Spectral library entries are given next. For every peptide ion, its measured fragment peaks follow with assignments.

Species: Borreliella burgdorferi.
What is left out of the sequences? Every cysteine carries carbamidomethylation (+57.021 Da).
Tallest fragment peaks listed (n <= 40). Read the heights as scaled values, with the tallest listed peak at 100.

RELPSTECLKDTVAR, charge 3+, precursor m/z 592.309
> 102.055 / 15.2 imm E
> 110.071 / 8.8
> 129.102 / 47.7
> 133.043 / 26.4 imm C(cam)
> 175.119 / 25.3 y1
> 178.211 / 7.6
> 229.129 / 8.2 y2-NH3
> 246.127 / 8.9
> 246.156 / 6.2 y2
> 286.151 / 6.7 b2
> 324.677 / 8.6
> 345.201 / 8.9 y6^2+
> 345.225 / 6.3 y3
> 371.240 / 7.8 a3
> 399.235 / 39.0 b3
> 446.273 / 54.8 y4
> 481.759 / 14.3 y8^2+
> 561.300 / 100.0 y5
> 565.310 / 14.9 b5-H2O
> 583.321 / 23.4 b5
> 586.305 / 9.5 precursor-H2O^3+
> 586.638 / 11.3 precursor-NH3^3+
> 656.373 / 10.3 a6
> 665.328 / 8.9 b11^2+
> 666.358 / 22.5 b6-H2O
> 672.369 / 6.7 y6-NH3
> 684.369 / 30.4 b6
> 689.395 / 90.9 y6
> 785.418 / 24.3 a7
> 802.480 / 43.0 y7
> 813.412 / 71.2 b7
> 882.433 / 19.6
> 945.452 / 16.4 a8
> 962.511 / 35.0 y8
> 971.428 / 8.4
> 973.442 / 36.1 b8
> 1058.532 / 36.5 a9
> 1086.526 / 20.2 b9
> 1091.553 / 11.2 y9
> 1103.554 / 6.3
Estimated confidence: very strong, 99%